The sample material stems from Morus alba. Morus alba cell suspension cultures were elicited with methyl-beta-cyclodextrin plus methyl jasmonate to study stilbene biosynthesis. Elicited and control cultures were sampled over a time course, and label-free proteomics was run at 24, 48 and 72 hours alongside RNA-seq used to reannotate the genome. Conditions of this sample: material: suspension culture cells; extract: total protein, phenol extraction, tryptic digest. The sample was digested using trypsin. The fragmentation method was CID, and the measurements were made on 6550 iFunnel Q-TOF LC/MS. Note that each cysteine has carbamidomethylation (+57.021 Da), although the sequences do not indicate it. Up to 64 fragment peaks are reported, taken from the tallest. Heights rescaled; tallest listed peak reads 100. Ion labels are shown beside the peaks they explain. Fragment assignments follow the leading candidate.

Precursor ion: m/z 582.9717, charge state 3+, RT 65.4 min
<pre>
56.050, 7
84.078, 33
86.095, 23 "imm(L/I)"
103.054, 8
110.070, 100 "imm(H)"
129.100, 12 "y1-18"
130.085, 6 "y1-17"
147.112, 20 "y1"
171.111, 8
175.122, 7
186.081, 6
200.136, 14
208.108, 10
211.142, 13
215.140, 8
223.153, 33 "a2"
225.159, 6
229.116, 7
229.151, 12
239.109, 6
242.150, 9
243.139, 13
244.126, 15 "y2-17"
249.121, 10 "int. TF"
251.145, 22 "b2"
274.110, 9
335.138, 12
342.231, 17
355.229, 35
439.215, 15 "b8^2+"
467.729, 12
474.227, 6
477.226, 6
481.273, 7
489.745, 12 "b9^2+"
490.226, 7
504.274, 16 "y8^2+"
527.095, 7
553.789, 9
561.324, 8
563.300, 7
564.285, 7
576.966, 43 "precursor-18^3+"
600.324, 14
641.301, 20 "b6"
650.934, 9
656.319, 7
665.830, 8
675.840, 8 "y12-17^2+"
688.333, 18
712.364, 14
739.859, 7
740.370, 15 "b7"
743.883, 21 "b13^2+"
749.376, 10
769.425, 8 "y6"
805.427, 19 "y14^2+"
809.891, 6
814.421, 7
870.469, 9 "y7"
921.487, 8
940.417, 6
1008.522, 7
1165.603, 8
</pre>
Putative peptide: HIEGFGVHTFTFLNK
ID confidence: high
Modified residues: none; Chemical formula: C83H119N21O21; Monoisotopic mass: 1745.8889 Da; Mass error: +2.5 ppm; Bonds covered: 8 of 14; Measured neutral mass: 1745.893 Da